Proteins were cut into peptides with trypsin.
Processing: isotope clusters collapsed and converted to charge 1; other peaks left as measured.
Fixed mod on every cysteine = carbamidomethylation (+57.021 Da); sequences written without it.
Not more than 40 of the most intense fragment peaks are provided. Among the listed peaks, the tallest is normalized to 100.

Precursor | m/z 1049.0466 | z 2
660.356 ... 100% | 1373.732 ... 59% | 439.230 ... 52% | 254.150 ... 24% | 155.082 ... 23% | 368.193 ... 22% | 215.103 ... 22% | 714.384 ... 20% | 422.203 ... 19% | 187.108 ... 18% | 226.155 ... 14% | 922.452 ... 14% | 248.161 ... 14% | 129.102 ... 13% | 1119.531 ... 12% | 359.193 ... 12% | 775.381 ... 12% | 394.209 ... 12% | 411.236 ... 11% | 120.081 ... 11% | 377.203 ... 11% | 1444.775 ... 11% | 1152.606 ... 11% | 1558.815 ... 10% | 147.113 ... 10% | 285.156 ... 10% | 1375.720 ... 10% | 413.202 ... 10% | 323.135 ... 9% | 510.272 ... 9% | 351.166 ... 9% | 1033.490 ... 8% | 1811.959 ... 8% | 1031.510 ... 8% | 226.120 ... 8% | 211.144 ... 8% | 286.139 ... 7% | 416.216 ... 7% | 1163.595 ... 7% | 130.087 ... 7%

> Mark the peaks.
F immonium (120.081) | y1-H2O (129.102) | y1-NH3 (130.087) | y1 (147.113) | int. PG (155.082) | a2 (187.108) | int. PL (211.144) | b2 (215.103) | int. APG (226.120) | y2 (248.161) | int. PGV (254.150) | int. VNA (285.156) | b3 (286.139) | y3-H2O (359.193) | int. PGVN (368.193) | y3 (377.203) | int. PSVE (413.202) | b5-H2O (422.203) | int. PGVNA (439.230) | y6 (660.356) | int. PLLQFD (714.384) | y7 (775.381) | y8 (922.452) | y9-NH3 (1033.490) | y10 (1163.595) | y12 (1373.732) | y13 (1444.775) | y14 (1558.815) | y17 (1811.959)

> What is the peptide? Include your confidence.
#1 DVAPGVNAPLLQFDPSVETK (0.99)

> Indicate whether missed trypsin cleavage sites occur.
Missed cleavages: none.